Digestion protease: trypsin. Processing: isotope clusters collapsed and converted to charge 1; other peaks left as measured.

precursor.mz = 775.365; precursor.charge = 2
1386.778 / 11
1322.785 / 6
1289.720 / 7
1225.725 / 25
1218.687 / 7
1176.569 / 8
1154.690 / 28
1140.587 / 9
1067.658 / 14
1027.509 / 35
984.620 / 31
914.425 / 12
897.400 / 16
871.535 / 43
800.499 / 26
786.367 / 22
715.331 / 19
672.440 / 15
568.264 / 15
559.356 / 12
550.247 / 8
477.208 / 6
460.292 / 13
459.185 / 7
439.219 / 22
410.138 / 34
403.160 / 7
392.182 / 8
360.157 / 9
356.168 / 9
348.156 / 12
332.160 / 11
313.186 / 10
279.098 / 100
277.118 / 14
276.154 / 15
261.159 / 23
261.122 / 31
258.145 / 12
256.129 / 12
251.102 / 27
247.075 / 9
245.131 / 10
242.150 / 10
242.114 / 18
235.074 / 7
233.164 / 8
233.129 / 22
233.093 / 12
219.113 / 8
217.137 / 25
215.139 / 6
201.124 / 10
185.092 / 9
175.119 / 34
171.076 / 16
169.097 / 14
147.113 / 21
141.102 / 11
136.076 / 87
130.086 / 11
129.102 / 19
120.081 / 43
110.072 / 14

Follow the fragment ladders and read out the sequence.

The neutral mass calculated from the precursor m/z 775.365 and charge 2+ is 1548.715 Da.

We read the y series from the C-terminus, starting from water plus a proton (19.018):
y1 147.113: +128.095 = K
y2 276.154: +129.041 = E
y3 439.219: +163.065 = Y
y4 568.264: +129.045 = E
y5 715.331: +147.067 = F
y6 786.367: +71.036 = A
y7 914.425: +128.058 = Q
y8 1027.509: +113.084 = L/I
y9 1140.587: +113.078 = L/I
The whole peptide (MH+) lies 409.14 above the last y ion, matching a gap of unknown composition

b ladder, read from the N-terminal end, beginning with a proton (1.007):
b2 279.098: +278.091 = a gap, perhaps D + Y, or F + M, or M + M(+15.99)
b3 410.138: +131.040 = M

The steps fix [278.091 Da]MLLQAFEYEK, where a mass stands for residues that they leave open. Read L as L or I.

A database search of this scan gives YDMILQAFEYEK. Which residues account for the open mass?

Gap 278.091 -> YD (278.090)
Whole peptide: calculated 1548.717 Da, measured 1548.715.

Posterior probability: 0.99
Annotated peaks:
120.081 immonium F
129.102 y1-18
130.086 y1-17
136.076 immonium Y
147.113 y1
217.137 int. MI-28
219.113 int. AF
242.150 int. LQ
245.131 int. MI
247.075 int. DM
251.102 a2
258.145 y2-18
276.154 y2
277.118 int. FE
279.098 b2
313.186 int. LQA
348.156 int. AFE
360.157 int. DMI
410.138 b3
439.219 y3
550.247 y4-18
568.264 y4
715.331 y5
786.367 y6
897.400 y7-17
914.425 y7
1027.509 y8
1140.587 y9